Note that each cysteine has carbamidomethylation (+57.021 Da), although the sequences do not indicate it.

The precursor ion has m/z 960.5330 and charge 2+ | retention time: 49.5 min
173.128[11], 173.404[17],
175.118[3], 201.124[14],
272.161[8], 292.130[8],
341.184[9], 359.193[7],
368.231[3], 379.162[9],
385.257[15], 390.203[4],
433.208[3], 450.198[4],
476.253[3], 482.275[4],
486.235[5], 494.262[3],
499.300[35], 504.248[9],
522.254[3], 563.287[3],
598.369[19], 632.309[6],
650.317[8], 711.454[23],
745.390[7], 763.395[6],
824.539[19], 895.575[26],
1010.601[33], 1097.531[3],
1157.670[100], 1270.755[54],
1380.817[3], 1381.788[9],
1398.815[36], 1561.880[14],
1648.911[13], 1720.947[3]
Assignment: SLASYQIFDALLVNPLR
Assignment confidence: 99%
Other contenders: none
Modified residues: none
Formula: C89H142N22O25
Explained intensity: 92%
Bond coverage: 14 of 16
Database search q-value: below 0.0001
Protein's organism: Ferrimicrobium acidiphilum
Neutral mass: 1919.051 Da
Annotated peaks: 173.128 is a2 | 175.118 is y1 | 201.124 is b2 | 272.161 is b3 | 292.130 is int(YQ) | 341.184 is b4-H2O | 359.193 is b4 | 368.231 is y3-NH3 | 379.162 is int(SYQ) | 385.257 is y3 | 450.198 is int(ASYQ) | 482.275 is y4-NH3 | 494.262 is a5 | 499.300 is y4 | 504.248 is b5-H2O | 522.254 is b5 | 598.369 is y5 | 632.309 is b6-H2O | 650.317 is b6 | 711.454 is y6 | 745.390 is b7-H2O | 763.395 is b7 | 824.539 is y7 | 895.575 is y8 | 1010.601 is y9 | 1157.670 is y10 | 1270.755 is y11 | 1381.788 is y12-NH3 | 1398.815 is y12 | 1561.880 is y13 | 1648.911 is y14

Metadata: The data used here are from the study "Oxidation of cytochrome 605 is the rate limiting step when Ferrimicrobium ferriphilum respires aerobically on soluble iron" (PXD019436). Source organism: Ferrimicrobium acidiphilum DSM 19497. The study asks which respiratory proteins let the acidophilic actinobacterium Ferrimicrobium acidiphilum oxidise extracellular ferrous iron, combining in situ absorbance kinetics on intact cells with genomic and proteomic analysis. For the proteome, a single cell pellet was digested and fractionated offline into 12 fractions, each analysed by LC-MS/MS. Digested with trypsin. The instrument was Orbitrap Fusion, and the fragmentation method was HCD.